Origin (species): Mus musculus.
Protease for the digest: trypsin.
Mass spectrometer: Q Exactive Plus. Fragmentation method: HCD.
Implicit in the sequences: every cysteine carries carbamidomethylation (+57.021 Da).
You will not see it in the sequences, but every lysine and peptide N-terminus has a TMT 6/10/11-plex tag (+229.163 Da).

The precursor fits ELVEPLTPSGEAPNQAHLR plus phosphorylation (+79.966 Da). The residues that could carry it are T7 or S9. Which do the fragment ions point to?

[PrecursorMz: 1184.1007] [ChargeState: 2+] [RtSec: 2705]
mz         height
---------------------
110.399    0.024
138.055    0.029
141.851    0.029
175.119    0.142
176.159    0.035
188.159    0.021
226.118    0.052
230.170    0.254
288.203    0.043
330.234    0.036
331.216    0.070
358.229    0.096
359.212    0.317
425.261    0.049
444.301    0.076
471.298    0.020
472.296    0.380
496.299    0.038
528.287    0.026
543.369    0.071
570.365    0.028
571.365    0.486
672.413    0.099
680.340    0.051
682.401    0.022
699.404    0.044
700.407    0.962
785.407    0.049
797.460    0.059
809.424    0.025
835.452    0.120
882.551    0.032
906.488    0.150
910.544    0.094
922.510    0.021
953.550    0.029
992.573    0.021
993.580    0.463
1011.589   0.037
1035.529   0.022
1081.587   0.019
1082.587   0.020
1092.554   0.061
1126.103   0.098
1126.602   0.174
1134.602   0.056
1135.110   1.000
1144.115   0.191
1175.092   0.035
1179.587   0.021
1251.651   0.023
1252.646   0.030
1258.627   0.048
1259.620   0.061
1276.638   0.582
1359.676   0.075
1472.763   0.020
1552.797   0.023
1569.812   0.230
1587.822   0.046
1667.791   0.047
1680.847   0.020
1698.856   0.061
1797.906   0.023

The modification is placed on T7, which gives ELVEPLT[Phospho]PSGEAPNQAHLR. With the modification on T7 there is a fit to y11+ at 1179.587 and y12+ at 1276.638; with it on S9 there is not.

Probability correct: 99%
Marked peaks: 175.119 [y1+], 230.170 [intact tag], 288.203 [y2+], 331.216 [a1+], 359.212 [b1+], 425.261 [y3+], 444.301 [a2+], 472.296 [b2+], 496.299 [y4+], 543.369 [a3+], 571.365 [b3+], 672.413 [a4+], 680.340 [y13-H3PO4++], 682.401 [b4-H2O+], 700.407 [b4+], 785.407 [y15-H3PO4++], 797.460 [b5+], 835.452 [y7+], 882.551 [a6+], 906.488 [y8+], 910.544 [b6+], 993.580 [b7-H3PO4+], 1035.529 [y9+], 1092.554 [y10+], 1135.110 [parent-H3PO4++], 1175.092 [parent-H2O++], 1179.587 [y11+], 1258.627 [y12-H2O+], 1259.620 [y12-NH3+], 1276.638 [y12+], 1359.676 [y13-H3PO4+], 1472.763 [y14-H3PO4+], 1569.812 [y15-H3PO4+], 1667.791 [y15+], 1698.856 [y16-H3PO4+]